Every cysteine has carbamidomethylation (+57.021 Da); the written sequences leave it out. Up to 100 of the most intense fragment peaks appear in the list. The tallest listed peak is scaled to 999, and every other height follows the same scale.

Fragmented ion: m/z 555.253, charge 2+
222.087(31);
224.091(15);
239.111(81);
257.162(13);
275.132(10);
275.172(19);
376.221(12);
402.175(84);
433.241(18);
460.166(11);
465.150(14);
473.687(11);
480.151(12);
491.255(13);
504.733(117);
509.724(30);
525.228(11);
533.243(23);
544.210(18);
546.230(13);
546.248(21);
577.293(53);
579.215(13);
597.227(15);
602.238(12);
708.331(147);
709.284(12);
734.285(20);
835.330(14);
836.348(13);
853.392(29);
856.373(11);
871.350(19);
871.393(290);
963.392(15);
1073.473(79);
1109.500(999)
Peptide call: THYMSGGTQK 0.99
Modified residues: none; Formula: C46H72N14O16S; Theoretical neutral mass: 1108.4971 Da; Intensity explained: 84%; Backbone bonds with an ion: 8 of 9; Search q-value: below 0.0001; Protein match: Pyruvate dehydrogenase E1 component subunit beta, mitochondrial (PDB1, P32473); Location: 136-145; Taxon: Saccharomyces cerevisiae; Residues the ladder does not order: S5-G6
Annotation: precursor+ 1109.500 | y8+ 871.393 | y7+ 708.331 | y9++ 504.733 | b3+ 402.175 | b2+ 239.111 | y6+ 577.293 | y8-H2O+ 853.392 | precursor-H2O++ 546.248 | b7+ 734.285 | y2+ 275.172 | y4+ 433.241 | b9+ 963.392 | b8+ 835.330 | y2-H2O+ 257.162 | b5-H2O+ 602.238 | y3+ 376.221 | b9-NH3++ 473.687

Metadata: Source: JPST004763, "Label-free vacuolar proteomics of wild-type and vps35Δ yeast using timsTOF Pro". In terms of species, the sample is from Saccharomyces cerevisiae. Conditions of this sample: strain: BY4741; material: isolated vacuoles; genotype: vps35 deletion; time: stationary phase. Protease: trypsin. MS instrument: timsTOF Pro.